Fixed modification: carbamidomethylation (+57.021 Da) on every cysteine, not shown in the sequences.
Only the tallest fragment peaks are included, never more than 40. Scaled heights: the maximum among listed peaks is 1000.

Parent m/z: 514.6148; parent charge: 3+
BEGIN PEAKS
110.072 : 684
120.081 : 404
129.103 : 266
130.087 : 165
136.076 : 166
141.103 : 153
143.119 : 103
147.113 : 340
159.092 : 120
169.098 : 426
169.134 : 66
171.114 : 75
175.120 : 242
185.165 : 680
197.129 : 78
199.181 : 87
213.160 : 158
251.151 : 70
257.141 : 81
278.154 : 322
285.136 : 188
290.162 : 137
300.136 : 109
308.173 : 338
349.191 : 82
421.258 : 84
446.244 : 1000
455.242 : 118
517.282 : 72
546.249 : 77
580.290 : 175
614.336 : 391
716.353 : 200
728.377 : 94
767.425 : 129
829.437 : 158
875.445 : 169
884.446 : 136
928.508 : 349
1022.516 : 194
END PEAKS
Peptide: VLGLHFFNPAPAMK (99%)
Formula: C74H112N18O16S
Calculated mass: 1540.8224 Da
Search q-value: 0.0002
From protein: 3-hydroxybutyryl-CoA dehydrogenase (mmgB1, A0ABY3YV66)
Location: 165-178
Protein's organism: Streptomyces rimosus
Order not fixed by the main ion series: V1-L2, G3-L4
Peak annotations:
mz,ion
446.244,y4
110.072,H immonium
185.165,a2
169.098,internal PA
120.081,F immonium
614.336,y6
928.508,b8
147.113,y1
308.173,internal GLH
278.154,y2
129.103,y1-18
1022.516,y9
285.136,internal HF
580.290,y10^2+
875.445,y8
130.087,y1-17
213.160,b2
141.103,internal PA-28
455.242,internal GLHF
300.136,internal PAM
143.119,internal LG-28
728.377,y7
421.258,internal LGLH
349.191,y3
257.141,internal HF-28
546.249,internal HFFN
171.114,internal LG
517.282,y5
251.151,internal LH

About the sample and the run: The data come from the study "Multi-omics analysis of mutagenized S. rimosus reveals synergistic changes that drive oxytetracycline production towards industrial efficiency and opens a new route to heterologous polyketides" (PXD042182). Species of origin: Streptomyces rimosus subsp. rimosus. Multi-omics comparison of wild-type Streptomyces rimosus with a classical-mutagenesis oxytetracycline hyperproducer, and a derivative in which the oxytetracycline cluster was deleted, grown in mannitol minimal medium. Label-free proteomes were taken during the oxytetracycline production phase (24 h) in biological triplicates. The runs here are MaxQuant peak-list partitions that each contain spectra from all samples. Enzyme used for proteolysis: trypsin. What were the spectra measured on? Q Exactive HF. Fragment m/z values are singly charged equivalents where a charge could be assigned, and as recorded otherwise.